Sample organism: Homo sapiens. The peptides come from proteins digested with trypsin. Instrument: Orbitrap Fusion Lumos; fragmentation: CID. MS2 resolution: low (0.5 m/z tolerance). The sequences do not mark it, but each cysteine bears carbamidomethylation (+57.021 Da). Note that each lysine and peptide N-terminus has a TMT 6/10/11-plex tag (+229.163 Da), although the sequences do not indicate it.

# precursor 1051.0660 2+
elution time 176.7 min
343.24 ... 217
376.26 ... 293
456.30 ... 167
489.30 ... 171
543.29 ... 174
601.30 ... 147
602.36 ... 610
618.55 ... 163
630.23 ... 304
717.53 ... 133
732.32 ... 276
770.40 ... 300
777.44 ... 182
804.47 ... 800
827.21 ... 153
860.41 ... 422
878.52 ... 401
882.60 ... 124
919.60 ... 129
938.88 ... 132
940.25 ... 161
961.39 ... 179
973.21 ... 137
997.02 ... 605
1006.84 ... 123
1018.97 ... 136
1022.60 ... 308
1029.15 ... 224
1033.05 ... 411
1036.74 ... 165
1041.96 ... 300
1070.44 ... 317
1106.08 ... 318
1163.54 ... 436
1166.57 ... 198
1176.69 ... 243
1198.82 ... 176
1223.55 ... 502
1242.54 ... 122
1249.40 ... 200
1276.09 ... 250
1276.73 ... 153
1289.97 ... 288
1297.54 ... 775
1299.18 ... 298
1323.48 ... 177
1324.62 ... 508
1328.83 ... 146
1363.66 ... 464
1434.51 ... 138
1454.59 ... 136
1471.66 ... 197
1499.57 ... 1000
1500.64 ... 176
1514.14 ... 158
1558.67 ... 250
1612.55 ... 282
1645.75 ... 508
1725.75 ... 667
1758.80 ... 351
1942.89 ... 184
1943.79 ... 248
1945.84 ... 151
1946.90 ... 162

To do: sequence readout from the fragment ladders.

The neutral mass is 2100.117 Da for the 2+ precursor at m/z 1051.0660.

y series read C-terminus first; origin at water plus a proton (19.018):
y1 376.26: +357.24 = K(+229.16)
y2 489.30: +113.04 = L/I
y3 602.36: +113.06 = L/I
y4 717.53: +115.17 = D
y5 804.47: +86.94 = S
y6 919.60: +115.13 = D
y8 1166.57: +246.97 = a mass that would fit C(+57.02) + S
y9 1223.55: +56.98 = G
y10 1324.62: +101.07 = T
y11 1471.66: +147.04 = F
y12 1558.67: +87.01 = S
y13 1645.75: +87.08 = S
y14 1758.80: +113.05 = L/I
Mass difference, last y ion to MH+: 342.32 = L/I with the terminal +229.16

Take a proton (1.007) as the start and read the b series from the N-terminus:
b1 343.24: +342.23 = L/I with the terminal +229.16
b2 456.30: +113.06 = L/I
b3 543.29: +86.99 = S
b4 630.23: +86.94 = S
b5 777.44: +147.21 = F
b6 878.52: +101.08 = T
b8 1022.60: +144.08 = a mass that would fit G + S
b10 1297.54: +274.94 = a mass that would fit C(+57.02) + D, or F + Q, or M(+15.99) + Q
b12 1499.57: +202.03 = a mass that would fit A + M, or D + S, or T + T
b14 1725.75: +226.18 = a mass that would fit E + P, or L/I + L/I
Remainder from the last b ion to MH+ minus water: 357.36 = K(+229.16)

From b 1022.60, y 1166.57 and the neutral mass: 87.04 = S
From b 1022.60, y 919.60 and the neutral mass: 159.93 = C(+57.02)

Sequence matched: LLSSFTGSCDSDLLK (theoretical mass 2100.118 Da). Note that the steps do not separate L from I.

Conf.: confident
Marked peaks: y1 at 376.26, y2 at 489.30, y3 at 602.36, y4 at 717.53, y5 at 804.47, y6 at 919.60, y8 at 1166.57, y9 at 1223.55, y10 at 1324.62, y11 at 1471.66, y12 at 1558.67, y13 at 1645.75, y14 at 1758.80, b1 at 343.24, b2 at 456.30, b3 at 543.29, b4 at 630.23, b5 at 777.44, b6 at 878.52, b8 at 1022.60, b10 at 1297.54, b12 at 1499.57, b14 at 1725.75, y11-17 at 1454.59, b6-18 at 860.41, precursor-18^2+ at 1041.96, b12 M+1 at 1500.64